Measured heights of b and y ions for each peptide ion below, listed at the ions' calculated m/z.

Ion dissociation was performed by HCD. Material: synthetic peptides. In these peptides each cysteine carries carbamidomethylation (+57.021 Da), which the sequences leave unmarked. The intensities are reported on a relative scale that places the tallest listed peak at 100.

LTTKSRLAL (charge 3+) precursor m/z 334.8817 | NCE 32
132.102/16.0% (y1)
203.139/5.0% (y2)
215.139/3.0% (b2)
344.229/10.0% (y6(2+))
394.753/9.0% (y7(2+))
400.753/1.0% (b7(2+))
436.272/2.0% (b8(2+))
445.277/5.0% (y8(2+))
472.324/6.0% (y4)
559.356/100.0% (y5)
687.451/73.0% (y6)
788.499/10.0% (y7)

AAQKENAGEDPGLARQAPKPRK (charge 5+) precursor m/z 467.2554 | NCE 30
143.081/15.3% (b2)
271.140/2.0% (b3)
321.664/2.0% (b6(2+))
400.267/1.0% (y3)
440.274/100.0% (y12(3+))
478.616/10.2% (y13(3+))
521.630/17.3% (y14(3+))
526.328/8.2% (y9(2+))
540.637/9.2% (y15(3+))
564.316/9.2% (y16(3+))
582.870/7.1% (y10(2+))
611.381/32.6% (y11(2+))
625.414/2.0% (y5)
642.321/7.1% (b6)
645.345/2.0% (y18(3+))
659.907/76.5% (y12(2+))
688.043/5.1% (y19(3+))
713.358/1.0% (b7)
717.420/11.2% (y13(2+))
781.942/7.1% (y14(2+))
810.452/7.1% (y15(2+))
845.971/2.0% (y16(2+))

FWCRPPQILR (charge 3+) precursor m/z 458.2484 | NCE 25
175.119/1.0% (y1)
334.155/7.0% (b2)
440.280/6.0% (y7(2+))
520.295/100.0% (y8(2+))
613.335/35.0% (y9(2+))
723.451/2.0% (y6)

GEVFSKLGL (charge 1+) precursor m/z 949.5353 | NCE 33
187.071/41.0% (b2)
189.123/2.0% (y2)
286.140/100.0% (b3)
302.207/3.0% (y3)
430.302/31.0% (y4)
433.208/21.0% (b4)
517.334/23.0% (y5)
520.240/21.0% (b5)
648.335/8.0% (b6)
664.403/9.0% (y6)
761.419/67.0% (b7)
763.471/3.0% (y7)
818.441/14.0% (b8)

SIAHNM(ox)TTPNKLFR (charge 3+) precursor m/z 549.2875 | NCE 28
175.119/5.0% (y1)
201.123/27.0% (b2)
272.160/4.0% (b3)
282.187/2.0% (y4(2+))
322.187/5.0% (y2)
335.652/1.0% (b6(2+))
339.208/1.0% (y5(2+))
386.176/3.0% (b7(2+))
387.735/42.0% (y6(2+))
409.219/6.0% (b4)
435.271/13.0% (y3)
436.700/1.0% (b8(2+))
438.259/5.0% (y7(2+))
488.782/1.0% (y8(2+))
523.262/4.0% (b5)
562.300/2.0% (y9(2+))
563.366/8.0% (y4)
606.296/2.0% (b11(2+))
619.322/30.0% (y10(2+))
662.838/1.0% (b12(2+))
670.298/4.0% (b6)
677.409/7.0% (y5)
687.851/36.0% (y11(2+))
723.370/100.0% (y12(2+))
736.372/1.0% (b13(2+))
771.345/5.0% (b7)
774.462/59.0% (y6)
872.393/8.0% (b8)
875.510/3.0% (y7)
976.557/3.0% (y8)
1237.636/2.0% (y10)

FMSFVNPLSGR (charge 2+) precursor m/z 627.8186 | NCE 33
175.119/5.0% (y1)
232.140/4.0% (y2)
265.158/2.0% (y5(2+))
279.116/31.0% (b2)
319.172/9.0% (y3)
322.180/1.0% (y6(2+))
366.148/20.0% (b3)
432.257/3.0% (y4)
513.217/2.0% (b4)
529.309/60.0% (y5)
643.352/65.0% (y6)
742.421/44.0% (y7)
889.489/25.0% (y8)
976.521/100.0% (y9)
1107.562/7.0% (y10)

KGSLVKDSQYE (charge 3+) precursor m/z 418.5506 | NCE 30
137.081/10.0% (b3(2+))
148.060/100.0% (y1)
186.124/9.0% (b2)
273.156/6.0% (b3)
311.124/27.0% (y2)
364.719/5.0% (b7(2+))
386.240/23.0% (b4)
408.235/13.0% (b8(2+))
472.264/7.0% (b9(2+))
485.308/44.0% (b5)
613.403/5.0% (b6)
728.430/5.0% (b7)
769.336/3.0% (y6)
943.521/2.0% (b9)

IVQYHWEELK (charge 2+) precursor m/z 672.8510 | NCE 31
147.113/61.0% (y1)
213.160/51.0% (b2)
260.197/62.0% (y2)
341.218/52.0% (b3)
389.239/21.0% (y3)
421.214/16.0% (y6(2+))
502.745/17.0% (y7(2+))
504.282/9.0% (b4)
518.282/24.0% (y4)
566.775/34.0% (y8(2+))
616.309/93.0% (y9(2+))
641.341/27.0% (b5)
704.361/83.0% (y5)
827.420/17.0% (b6)
841.420/93.0% (y6)
956.462/21.0% (b7)
1004.484/100.0% (y7)
1085.505/61.0% (b8)
1132.542/92.0% (y8)
1198.589/12.0% (b9)
1231.611/15.0% (y9)

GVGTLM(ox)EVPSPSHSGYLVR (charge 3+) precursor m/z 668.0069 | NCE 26
157.097/12.2% (b2)
175.119/7.3% (y1)
214.119/2.4% (b3)
315.166/9.8% (b4)
416.227/9.8% (y7(2+))
428.250/4.9% (b5)
508.270/34.2% (y9(2+))
551.786/7.3% (y10(2+))
600.312/100.0% (y11(2+))
607.356/7.3% (y5)
649.846/26.8% (y12(2+))
694.388/14.6% (y6)
704.328/2.4% (b7)
714.367/26.8% (y13(2+))
787.885/68.3% (y14(2+))
803.397/12.2% (b8)
831.447/2.4% (y7)
844.427/34.2% (y15(2+))
894.951/9.8% (y16(2+))
914.451/7.3% (b18(2+))
923.462/34.2% (y17(2+))
1015.532/7.3% (y9)
1199.617/29.3% (y11)

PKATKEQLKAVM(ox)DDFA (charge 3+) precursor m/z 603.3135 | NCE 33
226.155/41.0% (b2)
237.123/47.0% (y2)
297.192/10.0% (b3)
328.192/3.0% (b6(2+))
392.222/3.0% (b7(2+))
398.240/4.0% (b4)
448.764/6.0% (b8(2+))
512.811/5.0% (b9(2+))
526.335/6.0% (b5)
548.330/9.0% (b10(2+))
597.864/17.0% (b11(2+))
655.377/7.0% (b6)
671.382/24.0% (b12(2+))
728.895/24.0% (b13(2+))
783.436/7.0% (b7)
786.409/100.0% (b14(2+))
855.940/3.0% (y15(2+))
859.943/8.0% (b15(2+))
896.520/9.0% (b8)
1024.615/4.0% (b9)
1095.652/4.0% (b10)
1194.720/3.0% (b11)

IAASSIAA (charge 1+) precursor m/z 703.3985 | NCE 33
161.092/17.0% (y2)
185.128/100.0% (b2)
256.166/71.7% (b3)
274.176/5.7% (y3)
343.198/34.0% (b4)
361.208/1.9% (y4)
430.230/69.8% (b5)
543.314/15.1% (b6)
614.351/3.8% (b7)

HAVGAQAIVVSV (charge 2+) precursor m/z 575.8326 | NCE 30
118.086/9.0% (y1)
205.118/68.0% (y2)
209.103/5.0% (b2)
282.648/7.0% (b6(2+))
304.187/14.0% (y3)
308.172/4.0% (b3)
318.167/51.0% (b7(2+))
374.709/93.0% (b8(2+))
403.255/3.0% (y4)
424.243/52.0% (b9(2+))
436.230/4.0% (b5)
473.777/4.0% (b10(2+))
517.293/3.0% (b11(2+))
564.289/11.0% (b6)
635.326/78.0% (b7)
748.410/100.0% (b8)
847.478/82.0% (b9)
946.547/24.0% (b10)

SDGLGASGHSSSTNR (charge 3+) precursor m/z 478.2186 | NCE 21
203.066/14.0% (b2)
260.088/13.0% (b3)
373.172/6.0% (b4)
394.686/1.0% (y7(2+))
423.197/2.0% (y8(2+))
466.713/8.0% (y9(2+))
502.231/10.0% (y10(2+))
530.742/100.0% (y11(2+))
587.284/9.0% (y12(2+))
615.795/51.0% (y13(2+))
651.306/2.0% (y6)
673.308/6.0% (y14(2+))